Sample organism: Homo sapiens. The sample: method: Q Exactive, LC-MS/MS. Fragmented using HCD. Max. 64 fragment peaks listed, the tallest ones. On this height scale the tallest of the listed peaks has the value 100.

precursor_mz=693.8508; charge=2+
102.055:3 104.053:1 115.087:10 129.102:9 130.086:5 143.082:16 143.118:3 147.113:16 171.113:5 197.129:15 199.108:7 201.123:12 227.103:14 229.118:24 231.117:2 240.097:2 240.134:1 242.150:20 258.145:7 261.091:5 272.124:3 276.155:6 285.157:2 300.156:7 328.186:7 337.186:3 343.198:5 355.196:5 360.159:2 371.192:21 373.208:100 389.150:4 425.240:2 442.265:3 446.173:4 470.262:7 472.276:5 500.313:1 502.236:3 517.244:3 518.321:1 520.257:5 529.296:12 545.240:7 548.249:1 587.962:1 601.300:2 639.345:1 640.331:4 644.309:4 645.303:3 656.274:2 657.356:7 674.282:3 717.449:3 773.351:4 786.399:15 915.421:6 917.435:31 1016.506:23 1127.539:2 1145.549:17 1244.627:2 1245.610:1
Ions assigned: 102.055 [imm. E], 104.053 [imm. M], 115.087 [a2], 129.102 [y1-18], 130.086 [y1-17], 143.082 [b2], 143.118 [int. AV-28], 147.113 [y1], 171.113 [int. AV], 197.129 [int. VP], 199.108 [int. PE-28], 201.123 [int. VE-28], 227.103 [int. PE], 229.118 [int. VE], 231.117 [int. VM], 242.150 [b3], 258.145 [y2-18], 261.091 [int. ME], 276.155 [y2], 285.157 [int. QGV], 300.156 [int. AVE], 328.186 [int. VEV], 343.198 [a4], 355.196 [y3-18], 360.159 [int. EVM], 371.192 [b4], 373.208 [y3], 389.150 [int. MEQ], 442.265 [a5], 446.173 [int. MEQG], 470.262 [b5], 472.276 [y4], 529.296 [y5], 601.300 [b6], 639.345 [y6-18], 640.331 [y6-17], 657.356 [y6], 786.399 [y7], 915.421 [b9], 917.435 [y8], 1016.506 [y9], 1127.539 [y10-18], 1145.549 [y10], 1244.627 [y11]
Possible sequences:
  AAVEVMEQGVPEK (99%)
Formula: C59H99N15O21S; Calculated monoisotopic mass: 1385.6861 Da; Error: +0.7 ppm; Backbone bonds with an ion: 11 of 12; Protein: Eukaryotic translation initiation factor 5B (EIF5B, O60841); Residues: 471-483; Precursor neutral mass: 1385.687 Da; Stretches of unproven order: none